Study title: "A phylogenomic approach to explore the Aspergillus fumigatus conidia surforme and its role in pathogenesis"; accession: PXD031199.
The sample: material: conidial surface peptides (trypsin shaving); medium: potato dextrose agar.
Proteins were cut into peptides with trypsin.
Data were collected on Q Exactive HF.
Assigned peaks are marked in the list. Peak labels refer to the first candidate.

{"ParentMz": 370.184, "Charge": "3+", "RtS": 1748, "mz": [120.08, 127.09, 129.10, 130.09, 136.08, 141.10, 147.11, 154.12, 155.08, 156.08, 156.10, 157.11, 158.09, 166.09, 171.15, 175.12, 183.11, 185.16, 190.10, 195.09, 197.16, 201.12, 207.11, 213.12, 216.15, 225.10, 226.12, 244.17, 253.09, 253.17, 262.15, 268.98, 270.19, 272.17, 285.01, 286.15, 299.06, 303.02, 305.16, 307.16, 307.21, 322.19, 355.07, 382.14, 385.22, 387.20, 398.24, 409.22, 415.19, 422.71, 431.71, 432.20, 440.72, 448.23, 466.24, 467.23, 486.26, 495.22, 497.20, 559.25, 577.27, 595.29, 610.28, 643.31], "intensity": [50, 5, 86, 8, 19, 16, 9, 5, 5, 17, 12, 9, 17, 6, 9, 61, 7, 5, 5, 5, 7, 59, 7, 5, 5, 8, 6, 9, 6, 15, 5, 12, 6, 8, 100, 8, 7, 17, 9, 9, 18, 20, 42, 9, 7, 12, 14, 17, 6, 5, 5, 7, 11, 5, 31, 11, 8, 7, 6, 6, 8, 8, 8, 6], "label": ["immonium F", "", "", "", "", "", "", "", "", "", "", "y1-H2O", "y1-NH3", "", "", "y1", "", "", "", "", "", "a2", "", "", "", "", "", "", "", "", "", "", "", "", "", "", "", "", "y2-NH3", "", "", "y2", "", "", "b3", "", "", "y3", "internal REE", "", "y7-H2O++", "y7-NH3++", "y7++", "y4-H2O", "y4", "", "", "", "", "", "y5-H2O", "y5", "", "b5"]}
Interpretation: DIREEGSFR
Reliability: near certain
PTMs: none; Backbone bonds with an ion: 7 of 8; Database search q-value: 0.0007